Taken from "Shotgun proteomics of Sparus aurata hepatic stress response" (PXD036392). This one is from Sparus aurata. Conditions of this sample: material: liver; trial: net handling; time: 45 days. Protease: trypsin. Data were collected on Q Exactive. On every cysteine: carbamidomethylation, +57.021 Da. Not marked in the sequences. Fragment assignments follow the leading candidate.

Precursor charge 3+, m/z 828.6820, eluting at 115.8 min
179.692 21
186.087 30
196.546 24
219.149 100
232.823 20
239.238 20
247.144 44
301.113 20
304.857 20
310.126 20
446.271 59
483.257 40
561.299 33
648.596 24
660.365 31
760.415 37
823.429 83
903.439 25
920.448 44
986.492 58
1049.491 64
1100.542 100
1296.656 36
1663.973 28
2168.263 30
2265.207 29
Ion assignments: [(760.415, "y7"), (920.448, "y8"), (1049.491, "y9"), (186.087, "b2"), (301.113, "b3")]
Suggested sequence: NADMSEDMQQDAVECATQALEK, probability 60%
Observed mass: 2483.024 Da
Probably mixed in: FVDGLM(ox)IHSGDPVNYYVDTAVR/3 at m/z 828.73, with b2 247.144, y4 446.271, y5 561.299, y6 660.365, y7 823.429, y8 986.492, y11 1296.656